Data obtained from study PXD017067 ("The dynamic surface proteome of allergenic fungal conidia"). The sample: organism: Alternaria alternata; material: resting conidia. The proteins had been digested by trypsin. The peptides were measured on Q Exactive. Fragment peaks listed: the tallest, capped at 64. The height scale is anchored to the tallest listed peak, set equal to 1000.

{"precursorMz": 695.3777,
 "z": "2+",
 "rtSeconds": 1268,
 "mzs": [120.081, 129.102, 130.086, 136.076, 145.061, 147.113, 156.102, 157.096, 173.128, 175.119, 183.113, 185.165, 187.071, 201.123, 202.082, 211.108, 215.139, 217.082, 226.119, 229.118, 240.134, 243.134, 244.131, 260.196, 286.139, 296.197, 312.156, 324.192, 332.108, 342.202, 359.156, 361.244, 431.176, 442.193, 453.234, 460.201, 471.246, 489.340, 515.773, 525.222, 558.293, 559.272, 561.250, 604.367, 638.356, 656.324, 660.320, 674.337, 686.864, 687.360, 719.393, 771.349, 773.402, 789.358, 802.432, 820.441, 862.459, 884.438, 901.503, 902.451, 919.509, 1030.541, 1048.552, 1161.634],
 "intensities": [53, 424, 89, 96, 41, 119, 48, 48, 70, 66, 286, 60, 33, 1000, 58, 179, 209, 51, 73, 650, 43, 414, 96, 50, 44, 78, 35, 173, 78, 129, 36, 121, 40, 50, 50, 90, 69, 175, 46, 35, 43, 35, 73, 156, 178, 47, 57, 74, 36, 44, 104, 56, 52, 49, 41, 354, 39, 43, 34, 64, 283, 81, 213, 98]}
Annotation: [(147.113, "y1"), (260.196, "y2"), (361.244, "y3"), (489.340, "y4"), (604.367, "y5"), (719.393, "y6"), (820.441, "y7"), (919.509, "y8"), (1048.552, "y9"), (1161.634, "y10"), (229.118, "b2"), (342.202, "b3"), (471.246, "b4"), (129.102, "y1-H2O"), (130.086, "y1-NH3"), (802.432, "y7-H2O"), (901.503, "y8-H2O"), (1030.541, "y9-H2O"), (515.773, "y9-H2O++"), (211.108, "b2-H2O"), (324.192, "b3-H2O"), (453.234, "b4-H2O"), (201.123, "a2"), (686.864, "p-NH3++"), (215.139, "TL internal"), (217.082, "TD internal"), (243.134, "IE internal"), (244.131, "DK internal"), (332.108, "TDD internal"), (359.156, "DDK internal"), (431.176, "VTDD internal"), (460.201, "TDDK internal"), (687.360, "p-NH3++ iso1")]
Interpretation: EVIEVTDDKTLK (confidence 99%)
Modifications: none | Calculated mass: 1388.7399 Da | Precursor mass error: +0.7 ppm | Intensity explained: 74% | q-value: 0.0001 | Cleavage: one end was not made by the enzyme | Order taken from the database: E1-V2